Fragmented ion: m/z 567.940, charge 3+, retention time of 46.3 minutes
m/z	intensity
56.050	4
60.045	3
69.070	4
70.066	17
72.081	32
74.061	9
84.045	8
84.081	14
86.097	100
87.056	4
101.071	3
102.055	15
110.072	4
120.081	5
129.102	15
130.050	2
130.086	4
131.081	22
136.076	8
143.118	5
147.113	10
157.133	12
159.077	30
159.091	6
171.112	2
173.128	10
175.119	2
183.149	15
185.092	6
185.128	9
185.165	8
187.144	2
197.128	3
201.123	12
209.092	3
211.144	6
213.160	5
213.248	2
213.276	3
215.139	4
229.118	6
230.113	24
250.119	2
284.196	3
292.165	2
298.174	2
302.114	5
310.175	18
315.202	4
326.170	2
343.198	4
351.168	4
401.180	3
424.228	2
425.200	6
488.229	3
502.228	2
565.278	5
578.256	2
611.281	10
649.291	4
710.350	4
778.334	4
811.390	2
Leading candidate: KNYDGAEITVWDYK
Posterior probability: 99%
Modifications: none; Chemical formula: C78H112N18O25; Share of listed intensity explained: 58%; Precursor neutral mass: 1700.798 Da; Residues whose order the peaks leave open: K1-G5
Peak labels: 86.10 [immonium L/I]; 72.08 [immonium V]; 310.18 [y2]; 102.06 [immonium E]; 129.10 [y1-H2O]; 84.08 [immonium K-NH3]; 201.12 [int(TV)]; 173.13 [int(TV-CO)]; 611.28 [y4]; 147.11 [y1]; 74.06 [y1(2+)]; 136.08 [immonium Y]; 84.05 [immonium E-H2O]; 425.20 [y3]; 159.09 [immonium W]; 302.11 [int(WD)]; 649.29 [b6]; 130.09 [y1-NH3]; 87.06 [immonium N]; 778.33 [b7]; 710.35 [y5]; 215.14 [int(IT)]; 197.13 [int(IT-H2O)]; 401.18 [int(VWD)]; 811.39 [y6]; 187.14 [int(IT-CO)]; 292.17 [y2-H2O]; 578.26 [b5]; 502.23 [int(TVWD)]

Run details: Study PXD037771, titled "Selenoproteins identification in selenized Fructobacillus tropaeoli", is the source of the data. Sample: Fructobacillus tropaeoli. Sample conditions: strain: CRL 2034; material: cell-free extract; medium: MRSf; time: 24 h growth; extract: size-exclusion chromatography selenium peak fraction, trypsin digest. Proteolysis was carried out with trypsin. Fragment spectra were generated by HCD and measured on Q Exactive HF.